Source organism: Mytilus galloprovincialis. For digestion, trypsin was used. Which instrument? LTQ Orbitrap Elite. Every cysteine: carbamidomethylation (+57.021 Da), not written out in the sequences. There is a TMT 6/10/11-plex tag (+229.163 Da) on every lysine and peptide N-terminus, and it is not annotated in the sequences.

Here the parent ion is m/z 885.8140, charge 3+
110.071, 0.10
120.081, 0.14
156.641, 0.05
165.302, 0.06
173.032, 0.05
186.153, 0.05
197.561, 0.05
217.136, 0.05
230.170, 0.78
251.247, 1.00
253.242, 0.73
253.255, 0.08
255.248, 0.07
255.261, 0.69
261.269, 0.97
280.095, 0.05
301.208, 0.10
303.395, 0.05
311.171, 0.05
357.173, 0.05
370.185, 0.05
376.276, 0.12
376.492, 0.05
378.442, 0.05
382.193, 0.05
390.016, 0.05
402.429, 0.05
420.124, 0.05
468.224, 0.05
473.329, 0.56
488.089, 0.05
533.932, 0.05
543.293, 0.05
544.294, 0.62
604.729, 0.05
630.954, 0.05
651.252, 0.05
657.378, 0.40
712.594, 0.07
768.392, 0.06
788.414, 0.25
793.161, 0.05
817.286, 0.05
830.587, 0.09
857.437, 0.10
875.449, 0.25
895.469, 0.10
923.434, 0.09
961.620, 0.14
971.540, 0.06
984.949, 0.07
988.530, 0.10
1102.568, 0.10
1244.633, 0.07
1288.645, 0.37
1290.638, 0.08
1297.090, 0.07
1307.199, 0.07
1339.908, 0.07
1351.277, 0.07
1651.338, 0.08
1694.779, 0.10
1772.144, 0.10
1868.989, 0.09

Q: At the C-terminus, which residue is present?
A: K, that is, lysine.

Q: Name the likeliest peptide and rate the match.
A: AQDLMSLGGADFMQMKPK, 99%

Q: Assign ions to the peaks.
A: immonium F (120.081), tag ion (230.170), b1 (301.208), y1 (376.276), y2 (473.329), b3 (544.294), b4 (657.378), b5 (788.414), y3 (830.587), b6-H2O (857.437), b6 (875.449), y4 (961.620), b7 (988.530), b9 (1102.568), b11 (1288.645)

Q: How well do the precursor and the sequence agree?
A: Error 0.0 ppm vs. calculated m/z 885.8140.

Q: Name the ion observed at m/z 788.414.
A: You are looking at b5 at m/z 788.414, which corresponds to the first 5 residues (AQDLM), charge 1+.

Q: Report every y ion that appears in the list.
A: y1, y2, y3 and y4.